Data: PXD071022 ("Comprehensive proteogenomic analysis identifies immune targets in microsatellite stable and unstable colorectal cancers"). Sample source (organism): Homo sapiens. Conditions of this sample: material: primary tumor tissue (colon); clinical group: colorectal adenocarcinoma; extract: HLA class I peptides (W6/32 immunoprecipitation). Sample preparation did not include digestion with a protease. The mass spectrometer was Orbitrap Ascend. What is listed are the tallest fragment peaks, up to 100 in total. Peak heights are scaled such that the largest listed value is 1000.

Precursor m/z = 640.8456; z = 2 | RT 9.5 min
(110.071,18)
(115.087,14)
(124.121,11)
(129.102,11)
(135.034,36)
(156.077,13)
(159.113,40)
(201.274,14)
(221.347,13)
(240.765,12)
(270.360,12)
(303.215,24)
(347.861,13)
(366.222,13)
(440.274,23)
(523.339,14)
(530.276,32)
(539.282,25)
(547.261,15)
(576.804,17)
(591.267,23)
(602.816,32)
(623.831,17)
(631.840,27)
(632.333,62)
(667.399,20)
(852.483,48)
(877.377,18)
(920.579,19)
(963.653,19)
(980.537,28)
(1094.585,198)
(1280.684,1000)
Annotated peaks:
mz,ion
303.215,y2 +RK
440.274,y3 +H
667.399,y5 +NI
852.483,y7 +GQ
980.537,y8 +Q
1094.585,y9 +N
129.102,y1-H2O
539.282,y9-NH3^2+
159.113,a2
631.840,prec-H2O^2+
632.333,prec-NH3^2+
1280.684,prec
110.071,H immonium
Top hit: SVNQGQNIHRK (99%)
Modifications: none; Precursor error: +1.7 ppm; Matched intensity: 81%; Bonds covered: 6 of 10; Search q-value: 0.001; Taxon: Homo sapiens